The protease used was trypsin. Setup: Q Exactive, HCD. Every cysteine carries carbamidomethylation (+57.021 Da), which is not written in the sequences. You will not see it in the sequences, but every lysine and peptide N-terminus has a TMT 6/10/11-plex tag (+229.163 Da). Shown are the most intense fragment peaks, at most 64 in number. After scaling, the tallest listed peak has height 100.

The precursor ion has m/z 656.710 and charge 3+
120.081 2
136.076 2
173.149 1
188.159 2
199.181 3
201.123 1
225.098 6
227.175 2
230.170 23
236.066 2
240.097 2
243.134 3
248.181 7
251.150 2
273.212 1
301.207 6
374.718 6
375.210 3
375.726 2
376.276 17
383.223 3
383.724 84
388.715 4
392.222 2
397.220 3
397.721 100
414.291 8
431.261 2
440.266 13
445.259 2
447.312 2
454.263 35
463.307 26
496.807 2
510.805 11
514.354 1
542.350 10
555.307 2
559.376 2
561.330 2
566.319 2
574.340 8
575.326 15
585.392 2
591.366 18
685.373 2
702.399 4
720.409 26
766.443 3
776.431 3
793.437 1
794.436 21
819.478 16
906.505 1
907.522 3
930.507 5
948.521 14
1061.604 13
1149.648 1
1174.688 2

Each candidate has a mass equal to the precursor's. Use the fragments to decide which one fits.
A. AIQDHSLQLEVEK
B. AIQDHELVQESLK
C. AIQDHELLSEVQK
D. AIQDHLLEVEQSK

AIQDHLLEVEQSK, candidate D. Series b and y, matched ions: 7 for A, 7 for B, 10 for C and 18 for D.

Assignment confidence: 99%
Matched peaks:
| m/z | ion |
|---|---|
| 199.18 | int LL-CO |
| 227.18 | int LL |
| 230.17 | tag ion |
| 243.13 | int LE |
| 251.15 | int HL |
| 273.21 | a1 |
| 301.21 | b1 |
| 376.28 | y1 |
| 388.72 | b5-H2O++ |
| 397.72 | b5++ |
| 414.29 | b2 |
| 445.26 | b6-H2O++ |
| 454.26 | b6++ |
| 463.31 | y2 |
| 510.81 | b7++ |
| 514.35 | a3 |
| 542.35 | b3 |
| 566.32 | b8-H2O++ |
| 574.34 | y3-NH3 |
| 575.33 | b8++ |
| 591.37 | y3 |
| 702.40 | y4-H2O |
| 720.41 | y4 |
| 766.44 | a5 |
| 776.43 | b5-H2O |
| 794.44 | b5 |
| 819.48 | y5 |
| 907.52 | b6 |
| 930.51 | y6-H2O |
| 948.52 | y6 |
| 1061.60 | y7 |
| 1149.65 | b8 |
| 1174.69 | y8 |